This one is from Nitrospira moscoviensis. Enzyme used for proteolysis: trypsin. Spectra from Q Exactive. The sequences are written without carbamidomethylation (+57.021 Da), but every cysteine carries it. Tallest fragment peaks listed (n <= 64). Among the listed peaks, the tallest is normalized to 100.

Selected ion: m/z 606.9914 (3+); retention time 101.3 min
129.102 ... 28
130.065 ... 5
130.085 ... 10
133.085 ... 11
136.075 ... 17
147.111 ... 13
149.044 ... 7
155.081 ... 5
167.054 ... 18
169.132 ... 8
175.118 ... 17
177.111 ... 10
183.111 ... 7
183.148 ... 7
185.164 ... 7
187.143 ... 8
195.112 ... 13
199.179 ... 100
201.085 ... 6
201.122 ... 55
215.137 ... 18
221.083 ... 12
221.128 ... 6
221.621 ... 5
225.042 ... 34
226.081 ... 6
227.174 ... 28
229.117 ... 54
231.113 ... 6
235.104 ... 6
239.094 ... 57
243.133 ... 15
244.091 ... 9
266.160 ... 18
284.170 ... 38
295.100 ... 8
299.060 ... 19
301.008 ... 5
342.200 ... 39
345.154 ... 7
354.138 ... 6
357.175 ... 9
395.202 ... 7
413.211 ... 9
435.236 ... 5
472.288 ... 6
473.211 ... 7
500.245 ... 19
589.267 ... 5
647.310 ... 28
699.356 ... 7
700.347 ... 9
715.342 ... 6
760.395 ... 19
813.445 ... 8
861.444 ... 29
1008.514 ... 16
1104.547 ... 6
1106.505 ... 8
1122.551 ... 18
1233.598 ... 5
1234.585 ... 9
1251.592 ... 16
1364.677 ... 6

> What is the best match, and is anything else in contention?
1) LLDLLENFTLFSEHK - near certain, 99%

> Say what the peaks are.
147.111 [y1+] | 284.170 [y2+] | 413.211 [y3+] | 500.245 [y4+] | 647.310 [y5+] | 760.395 [y6+] | 861.444 [y7+] | 1008.514 [y8+] | 1122.551 [y9+] | 1251.592 [y10+] | 1364.677 [y11+] | 227.174 [b2+] | 342.200 [b3+] | 129.102 [y1-H2O+] | 130.085 [y1-NH3+] | 266.160 [y2-H2O+] | 395.202 [y3-H2O+] | 1104.547 [y9-H2O+] | 199.179 [a2+] | 187.143 [TL-CO internal] | 201.122 [LD-CO internal] | 215.137 [TL internal] | 226.081 [EN-H2O internal] | 229.117 [LD internal] | 235.104 [FS internal] | 243.133 [LE internal] | 244.091 [EN internal] | 354.138 [SEH internal] | 357.175 [LEN internal]

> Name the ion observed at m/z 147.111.
You are looking at y1+ at m/z 147.111, which corresponds to the last residue (K), charge 1+.

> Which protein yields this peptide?
Type I restriction enzyme endonuclease subunit (NITMOv2_1464, A0A0K2GA96), residues 245 to 259.